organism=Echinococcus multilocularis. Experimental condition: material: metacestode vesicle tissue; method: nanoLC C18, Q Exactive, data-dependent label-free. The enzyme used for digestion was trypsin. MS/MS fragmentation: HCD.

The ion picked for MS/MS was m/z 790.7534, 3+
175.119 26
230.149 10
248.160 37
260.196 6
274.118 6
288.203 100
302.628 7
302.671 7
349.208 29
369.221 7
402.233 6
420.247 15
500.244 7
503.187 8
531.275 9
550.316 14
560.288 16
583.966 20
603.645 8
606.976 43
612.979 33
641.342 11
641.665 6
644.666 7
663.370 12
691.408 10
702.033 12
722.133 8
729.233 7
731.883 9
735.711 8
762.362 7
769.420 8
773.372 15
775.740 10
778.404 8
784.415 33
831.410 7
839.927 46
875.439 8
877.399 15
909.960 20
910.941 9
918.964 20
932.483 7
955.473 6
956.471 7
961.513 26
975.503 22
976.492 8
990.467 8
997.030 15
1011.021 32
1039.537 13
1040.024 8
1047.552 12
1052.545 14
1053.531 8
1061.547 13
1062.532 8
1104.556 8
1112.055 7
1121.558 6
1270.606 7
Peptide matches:
1. RQPIVVMELMQHGDLATYLR, unlikely, 20%
2. GATVKNTNWVFGAVVYTGKETK, unlikely, 10%
The evidence is split between these peptides.
Observed mass: 2369.238 Da
Interpreted peaks, taking the likeliest candidate:
175.119 26 y1
230.149 10 ?
248.160 37 b4++
260.196 6 ?
274.118 6 ?
288.203 100 y2
302.628 7 ?
302.671 7 ?
349.208 29 ?
369.221 7 ?
402.233 6 ?
420.247 15 ?
500.244 7 ?
503.187 8 ?
531.275 9 ?
550.316 14 ?
560.288 16 ?
583.966 20 ?
603.645 8 ?
606.976 43 ?
612.979 33 ?
641.342 11 ?
641.665 6 ?
644.666 7 ?
663.370 12 b11++
691.408 10 ?
702.033 12 ?
722.133 8 ?
729.233 7 ?
731.883 9 b12++
735.711 8 ?
762.362 7 ?
769.420 8 ?
773.372 15 ?
775.740 10 ?
778.404 8 ?
784.415 33 ?
831.410 7 ?
839.927 46 ?
875.439 8 ?
877.399 15 ?
909.960 20 b16++
910.941 9 ?
918.964 20 ?
932.483 7 ?
955.473 6 ?
956.471 7 ?
961.513 26 ?
975.503 22 ?
976.492 8 ?
990.467 8 ?
997.030 15 ?
1011.021 32 ?
1039.537 13 ?
1040.024 8 ?
1047.552 12 ?
1052.545 14 ?
1053.531 8 ?
1061.547 13 ?
1062.532 8 ?
1104.556 8 ?
1112.055 7 ?
1121.558 6 ?
1270.606 7 ?